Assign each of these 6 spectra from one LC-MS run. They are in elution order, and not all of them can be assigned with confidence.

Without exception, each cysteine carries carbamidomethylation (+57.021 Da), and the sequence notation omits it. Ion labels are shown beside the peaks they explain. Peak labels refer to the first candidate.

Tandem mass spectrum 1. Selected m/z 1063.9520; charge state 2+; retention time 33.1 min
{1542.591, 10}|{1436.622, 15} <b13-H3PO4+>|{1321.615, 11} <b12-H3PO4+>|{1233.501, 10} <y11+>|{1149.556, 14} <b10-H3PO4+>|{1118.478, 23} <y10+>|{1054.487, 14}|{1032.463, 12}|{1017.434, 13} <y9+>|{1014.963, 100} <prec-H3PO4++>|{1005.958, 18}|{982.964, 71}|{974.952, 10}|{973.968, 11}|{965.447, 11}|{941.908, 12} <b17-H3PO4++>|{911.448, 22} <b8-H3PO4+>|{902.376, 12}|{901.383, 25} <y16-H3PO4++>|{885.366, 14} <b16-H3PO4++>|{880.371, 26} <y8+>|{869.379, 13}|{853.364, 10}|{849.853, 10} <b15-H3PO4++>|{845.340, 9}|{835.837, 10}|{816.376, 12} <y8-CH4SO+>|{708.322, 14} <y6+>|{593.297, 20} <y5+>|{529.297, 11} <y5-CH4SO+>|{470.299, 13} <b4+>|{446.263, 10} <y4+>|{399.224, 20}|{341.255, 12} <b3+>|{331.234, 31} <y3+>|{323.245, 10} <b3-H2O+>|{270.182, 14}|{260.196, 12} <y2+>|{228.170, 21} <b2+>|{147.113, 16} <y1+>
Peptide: VKLES[Phospho]QEDTHGDDM[Oxidation]DALK (prob. 95%)

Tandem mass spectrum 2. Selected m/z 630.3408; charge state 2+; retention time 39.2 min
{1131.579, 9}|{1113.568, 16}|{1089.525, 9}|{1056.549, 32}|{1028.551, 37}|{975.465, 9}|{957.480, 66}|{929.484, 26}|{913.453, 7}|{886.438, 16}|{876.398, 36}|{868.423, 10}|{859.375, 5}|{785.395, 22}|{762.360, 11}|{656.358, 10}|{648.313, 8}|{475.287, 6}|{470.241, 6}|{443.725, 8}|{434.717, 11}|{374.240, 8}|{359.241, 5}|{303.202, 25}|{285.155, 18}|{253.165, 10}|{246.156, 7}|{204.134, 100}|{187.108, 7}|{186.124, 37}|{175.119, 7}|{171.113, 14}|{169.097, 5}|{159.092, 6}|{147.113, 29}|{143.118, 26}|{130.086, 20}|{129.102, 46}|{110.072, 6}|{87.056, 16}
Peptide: no confident match

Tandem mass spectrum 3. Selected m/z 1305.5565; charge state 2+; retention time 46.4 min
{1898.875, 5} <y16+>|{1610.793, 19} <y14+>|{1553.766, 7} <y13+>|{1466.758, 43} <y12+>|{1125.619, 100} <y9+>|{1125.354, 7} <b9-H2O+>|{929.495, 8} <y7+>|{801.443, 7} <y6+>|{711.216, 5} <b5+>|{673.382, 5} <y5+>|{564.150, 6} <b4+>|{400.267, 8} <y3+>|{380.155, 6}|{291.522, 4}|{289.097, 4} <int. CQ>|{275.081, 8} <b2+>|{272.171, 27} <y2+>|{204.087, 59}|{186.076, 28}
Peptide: NCECFCQGSPEDPVQQCIKPR at M+1 (prob. 99%)

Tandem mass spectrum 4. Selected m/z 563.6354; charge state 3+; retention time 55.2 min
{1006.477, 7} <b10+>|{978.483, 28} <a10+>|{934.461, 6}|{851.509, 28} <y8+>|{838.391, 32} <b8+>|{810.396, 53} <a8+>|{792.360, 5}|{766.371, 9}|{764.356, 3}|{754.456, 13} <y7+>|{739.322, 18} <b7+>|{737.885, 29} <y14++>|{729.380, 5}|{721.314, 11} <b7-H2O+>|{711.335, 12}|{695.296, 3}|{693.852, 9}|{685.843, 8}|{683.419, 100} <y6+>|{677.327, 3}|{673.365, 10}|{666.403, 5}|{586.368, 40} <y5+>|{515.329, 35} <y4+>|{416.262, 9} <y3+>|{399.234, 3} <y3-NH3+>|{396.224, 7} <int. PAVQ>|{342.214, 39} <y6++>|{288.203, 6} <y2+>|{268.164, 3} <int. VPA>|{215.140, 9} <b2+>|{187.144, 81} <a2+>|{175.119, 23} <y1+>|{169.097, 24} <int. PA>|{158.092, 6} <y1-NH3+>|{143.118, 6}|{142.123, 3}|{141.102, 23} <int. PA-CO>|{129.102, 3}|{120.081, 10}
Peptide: TIENTGTVPAPAVQIR with a sodium ion in place of a proton (+21.982 Da) (unlocalised) (prob. 90%)

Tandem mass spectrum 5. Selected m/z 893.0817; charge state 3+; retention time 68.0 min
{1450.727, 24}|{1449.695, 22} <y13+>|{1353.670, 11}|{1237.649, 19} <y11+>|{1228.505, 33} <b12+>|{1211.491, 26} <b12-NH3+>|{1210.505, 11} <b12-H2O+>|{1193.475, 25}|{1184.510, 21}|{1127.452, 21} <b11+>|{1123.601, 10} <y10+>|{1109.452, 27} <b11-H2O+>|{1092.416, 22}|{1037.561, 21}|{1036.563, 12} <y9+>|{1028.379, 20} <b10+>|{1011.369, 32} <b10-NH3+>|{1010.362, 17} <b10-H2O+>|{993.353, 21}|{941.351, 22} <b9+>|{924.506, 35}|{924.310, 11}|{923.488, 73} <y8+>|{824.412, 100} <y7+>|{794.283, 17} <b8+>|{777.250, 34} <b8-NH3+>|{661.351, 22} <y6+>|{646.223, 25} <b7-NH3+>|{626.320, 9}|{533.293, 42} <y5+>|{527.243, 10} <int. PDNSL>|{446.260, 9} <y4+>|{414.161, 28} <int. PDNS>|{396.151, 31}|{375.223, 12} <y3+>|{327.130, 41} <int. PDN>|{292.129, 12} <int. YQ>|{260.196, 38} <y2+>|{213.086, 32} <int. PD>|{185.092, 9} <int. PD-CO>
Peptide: QD[Dehydrated]GGGEHMFSVTPDNSLVYQSADLK (prob. 55%) or QDGGGE[Dehydrated]HMFSVTPDNSLVYQSADLK (prob. 25%)

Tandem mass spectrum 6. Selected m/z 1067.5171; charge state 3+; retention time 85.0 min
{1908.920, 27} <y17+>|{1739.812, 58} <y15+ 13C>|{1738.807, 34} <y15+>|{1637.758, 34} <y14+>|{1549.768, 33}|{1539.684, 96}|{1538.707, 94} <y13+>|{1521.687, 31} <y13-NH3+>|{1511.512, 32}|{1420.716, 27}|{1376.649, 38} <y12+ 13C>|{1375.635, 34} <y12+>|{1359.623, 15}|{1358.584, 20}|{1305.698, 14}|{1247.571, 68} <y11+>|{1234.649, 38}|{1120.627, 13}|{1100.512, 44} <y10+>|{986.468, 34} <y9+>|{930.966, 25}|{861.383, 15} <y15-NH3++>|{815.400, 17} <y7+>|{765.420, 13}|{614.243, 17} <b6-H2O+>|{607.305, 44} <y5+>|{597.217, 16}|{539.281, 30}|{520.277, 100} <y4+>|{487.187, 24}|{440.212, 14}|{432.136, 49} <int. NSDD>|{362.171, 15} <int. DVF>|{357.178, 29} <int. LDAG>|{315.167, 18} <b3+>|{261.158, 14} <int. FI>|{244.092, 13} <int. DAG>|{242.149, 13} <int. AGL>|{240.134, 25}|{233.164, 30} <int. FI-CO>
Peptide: SLNSDDVFILDAGLTVYQFNGNHASPFEK at M+2 (prob. 90%)

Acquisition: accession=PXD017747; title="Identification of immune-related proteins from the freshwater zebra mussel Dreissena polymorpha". The sample originates from Dreissena polymorpha. Proteins were subjected to digestion with trypsin. Which instrument? Q Exactive HF.